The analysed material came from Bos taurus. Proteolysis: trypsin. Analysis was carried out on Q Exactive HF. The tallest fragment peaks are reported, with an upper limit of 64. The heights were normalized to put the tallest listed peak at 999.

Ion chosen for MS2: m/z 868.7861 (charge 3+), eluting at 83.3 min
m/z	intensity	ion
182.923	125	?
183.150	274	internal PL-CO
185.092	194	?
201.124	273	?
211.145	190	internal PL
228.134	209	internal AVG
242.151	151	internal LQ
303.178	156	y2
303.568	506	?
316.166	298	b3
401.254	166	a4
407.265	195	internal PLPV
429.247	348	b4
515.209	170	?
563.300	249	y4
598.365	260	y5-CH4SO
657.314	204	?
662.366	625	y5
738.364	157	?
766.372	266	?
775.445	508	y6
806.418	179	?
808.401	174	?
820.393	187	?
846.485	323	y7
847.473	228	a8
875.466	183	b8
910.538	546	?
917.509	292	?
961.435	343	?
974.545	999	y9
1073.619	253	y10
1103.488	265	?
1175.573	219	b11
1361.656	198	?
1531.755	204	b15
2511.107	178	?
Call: AFPLPVSYGQDVDAAVGAALVM[Oxidation]LQR, almost certain
Monoisotopic mass: 2603.3418 Da
Precursor error: -2.0 ppm
Share of listed intensity explained: 59%
Order not fixed by the main ion series: A1-P3, P5-Y8, G9-D11, V12-A15, G17-A18, M22-L23, Q24-R25